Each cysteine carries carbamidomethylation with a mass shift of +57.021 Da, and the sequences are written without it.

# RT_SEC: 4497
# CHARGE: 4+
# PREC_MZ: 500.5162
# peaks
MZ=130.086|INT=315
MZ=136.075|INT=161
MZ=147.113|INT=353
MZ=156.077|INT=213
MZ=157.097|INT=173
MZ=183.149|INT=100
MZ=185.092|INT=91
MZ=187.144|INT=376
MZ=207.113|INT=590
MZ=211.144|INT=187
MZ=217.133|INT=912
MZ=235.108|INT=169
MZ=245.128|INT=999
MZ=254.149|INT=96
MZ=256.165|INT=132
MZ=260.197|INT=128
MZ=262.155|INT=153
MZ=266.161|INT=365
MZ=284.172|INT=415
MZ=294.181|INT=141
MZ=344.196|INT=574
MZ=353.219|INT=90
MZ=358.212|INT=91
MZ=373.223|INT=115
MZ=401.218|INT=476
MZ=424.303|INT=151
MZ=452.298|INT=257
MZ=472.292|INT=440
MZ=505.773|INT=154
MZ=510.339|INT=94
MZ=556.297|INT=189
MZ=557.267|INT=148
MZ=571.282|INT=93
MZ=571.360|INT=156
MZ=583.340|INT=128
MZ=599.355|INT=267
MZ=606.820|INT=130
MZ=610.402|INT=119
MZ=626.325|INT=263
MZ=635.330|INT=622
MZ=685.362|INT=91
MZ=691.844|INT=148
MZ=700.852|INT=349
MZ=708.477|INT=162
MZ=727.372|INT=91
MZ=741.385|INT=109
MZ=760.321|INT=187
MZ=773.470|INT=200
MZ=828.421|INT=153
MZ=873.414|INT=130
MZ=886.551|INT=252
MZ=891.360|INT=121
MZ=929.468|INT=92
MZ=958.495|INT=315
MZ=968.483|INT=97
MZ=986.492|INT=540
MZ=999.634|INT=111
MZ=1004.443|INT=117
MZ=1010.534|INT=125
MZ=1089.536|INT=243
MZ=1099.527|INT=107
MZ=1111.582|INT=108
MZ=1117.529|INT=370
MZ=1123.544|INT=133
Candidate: VGVPFVMGTTGGDRDLLHK (0.99)
Elemental formula: C88H143N25O26S; Mass error: +0.0 ppm; Bond coverage: 11 of 18; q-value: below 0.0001; Protein: 4-hydroxy-tetrahydrodipicolinate reductase (KK1_003919, A0A151SSD4); Observed mass: 1998.036 Da
Marked peaks: 147.113 = y1 +K, 284.172 = y2 +H, 510.339 = y4 +LL, 1010.534 = y9, 505.773 = y9 2+, 1111.582 = y10 +T, 556.297 = y10 2+, 606.820 = y11 2+ +T, 635.330 = y12 2+ +G, 700.852 = y13 2+ +M, 157.097 = b2 +VG, 256.165 = b3 +V, 353.219 = b4 +P, 599.355 = b6 +FV, 130.086 = y1-NH3, 266.161 = y2-H2O, 626.325 = y12-H2O 2+, 691.844 = y13-H2O 2+, 741.385 = y14-H2O 2+, 571.360 = a6, 254.149 = internal-GVP, 344.196 = internal-VPF, 401.218 = internal-GVPF

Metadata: The specimen is from Cajanus cajan. Sample conditions: material: leaf. Cleaved with trypsin. MS used: Q Exactive HF.